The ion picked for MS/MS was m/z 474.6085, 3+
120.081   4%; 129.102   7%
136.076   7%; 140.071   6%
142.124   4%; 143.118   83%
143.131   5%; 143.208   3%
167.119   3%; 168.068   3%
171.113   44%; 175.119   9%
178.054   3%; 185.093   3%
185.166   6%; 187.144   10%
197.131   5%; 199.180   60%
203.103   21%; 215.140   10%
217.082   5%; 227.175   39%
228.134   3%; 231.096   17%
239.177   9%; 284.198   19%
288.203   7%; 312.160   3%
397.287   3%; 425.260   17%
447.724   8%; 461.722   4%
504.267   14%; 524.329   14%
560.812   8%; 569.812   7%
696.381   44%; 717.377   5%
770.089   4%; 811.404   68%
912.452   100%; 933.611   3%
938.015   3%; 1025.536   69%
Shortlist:
- AVLLLTDGDVHIR	high, 99%
Monoisotopic mass: 1420.8038 Da
Precursor error: -0.1 ppm
Source protein: ATP-dependent RNA helicase DHX30 (DHX30, Q7L2E3)
Residues: 1098-1110
Protein's organism: Homo sapiens
Observed mass: 1420.804 Da
Cleavage: one end was not made by the enzyme
Peaks accounted for: a2 at 143.12; b2 at 171.11; y1 at 175.12; LT-CO internal at 187.14; LL-CO internal at 199.18; LT internal at 215.14; TD internal at 217.08; LL internal at 227.18; b3 at 284.20; y2 at 288.20; y3 at 425.26; y8-H2O++ at 447.72; y9-H2O++ at 504.27; y4 at 524.33; y10-H2O++ at 560.81; y10++ at 569.81; y6 at 696.38; y7 at 811.40; y8 at 912.45; y9 at 1025.54

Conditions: Sample from Homo sapiens. Sample conditions: strain: HEK293T; material: cell lysate immunoprecipitate; genotype: overexpression of tagged ZMYND8, ubiquitin and SPOP. The enzyme used for digestion was trypsin. Acquisition was done on LTQ Orbitrap Elite. The software merged each recognised isotope cluster into one peak at charge 1.